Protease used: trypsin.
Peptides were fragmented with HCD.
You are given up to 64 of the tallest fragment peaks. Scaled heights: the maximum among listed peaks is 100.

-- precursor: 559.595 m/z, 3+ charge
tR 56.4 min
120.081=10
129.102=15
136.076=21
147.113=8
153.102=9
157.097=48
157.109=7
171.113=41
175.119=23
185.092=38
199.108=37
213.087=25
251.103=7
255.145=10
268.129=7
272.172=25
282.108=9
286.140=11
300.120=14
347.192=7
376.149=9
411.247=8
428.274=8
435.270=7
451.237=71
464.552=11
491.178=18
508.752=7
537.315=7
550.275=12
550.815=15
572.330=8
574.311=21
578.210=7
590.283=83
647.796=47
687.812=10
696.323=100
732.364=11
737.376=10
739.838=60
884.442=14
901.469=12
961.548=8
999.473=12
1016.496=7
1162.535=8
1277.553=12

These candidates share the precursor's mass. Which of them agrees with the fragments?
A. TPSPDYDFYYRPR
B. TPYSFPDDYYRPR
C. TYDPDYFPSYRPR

A, which is TPSPDYDFYYRPR.

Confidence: 0.99
Labelled peaks:
- 175.119: y1 +R
- 272.172: y2 +P
- 428.274: y3 +R
- 901.469: y6 +FYY
- 451.237: y6^2
- 1016.496: y7 +D
- 508.752: y7^2
- 590.283: y8^2 +Y
- 647.796: y9^2 +D
- 696.323: y10^2 +P
- 464.552: y10^3
- 739.838: y11^2 +S
- 199.108: b2 +TP
- 286.140: b3 +S
- 157.109: y1-H2O
- 255.145: y2-NH3
- 411.247: y3-NH3
- 574.311: y4-NH3
- 737.376: y5-NH3
- 884.442: y6-NH3
- 999.473: y7-NH3
- 1162.535: y8-NH3
- 1277.553: y9-NH3
- 687.812: y10-NH3^2
- 268.129: b3-H2O
- 171.113: a2
- 157.097: int PS-CO
- 185.092: int PS
- 213.087: int PD
- 282.108: int SPD-H2O
- 300.120: int SPD
- 376.149: int PDY
- 491.178: int PDYD
- 120.081: imm. F
- 136.076: imm. Y